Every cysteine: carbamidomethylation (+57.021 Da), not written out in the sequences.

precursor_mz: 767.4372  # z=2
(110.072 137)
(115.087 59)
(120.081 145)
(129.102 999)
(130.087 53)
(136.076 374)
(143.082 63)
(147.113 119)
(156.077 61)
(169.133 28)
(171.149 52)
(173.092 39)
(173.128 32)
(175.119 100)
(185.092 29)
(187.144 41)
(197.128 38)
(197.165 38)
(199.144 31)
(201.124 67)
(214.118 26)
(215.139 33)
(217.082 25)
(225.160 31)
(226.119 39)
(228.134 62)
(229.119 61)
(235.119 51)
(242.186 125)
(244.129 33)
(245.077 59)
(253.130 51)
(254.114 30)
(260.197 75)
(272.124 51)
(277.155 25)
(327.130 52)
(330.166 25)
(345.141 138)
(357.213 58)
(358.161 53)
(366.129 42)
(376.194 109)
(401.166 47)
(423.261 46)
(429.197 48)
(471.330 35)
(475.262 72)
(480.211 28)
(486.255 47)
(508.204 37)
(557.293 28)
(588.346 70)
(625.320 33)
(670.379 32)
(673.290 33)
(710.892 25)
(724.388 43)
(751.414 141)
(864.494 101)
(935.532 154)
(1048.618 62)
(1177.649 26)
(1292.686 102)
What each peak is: y1 +R at 175.12, y4 +GSG at 376.19, y5 +V at 475.26, y6 +I at 588.35, y7 +Y at 751.41, y8 +I at 864.49, y9 +A at 935.53, y10 +L at 1048.62, y11 +E at 1177.65, y12 +D at 1292.69, y13++ +K at 710.89, b2 +LK at 242.19, b3 +D at 357.21, b4 +E at 486.26, b6 +LA at 670.38, b2-NH3 at 225.16, int VGS-H2O at 226.12, int VGS at 244.13, int DEL at 358.16, int DELA at 429.20, imm(Y) at 136.08
Peptide matches: {"LKDELAIYIVGSGR": 0.99}
Modifications: none
Chemical formula: C69H116N18O21
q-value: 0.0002
Precursor neutral mass: 1532.860 Da
Stretches of unproven order: G11-G13

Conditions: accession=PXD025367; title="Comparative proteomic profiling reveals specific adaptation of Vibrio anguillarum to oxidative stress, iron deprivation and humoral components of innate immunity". Organism: Vibrio anguillarum. The proteins were cleaved with trypsin. The measurements used Q Exactive as the mass spectrometer and HCD for fragmentation.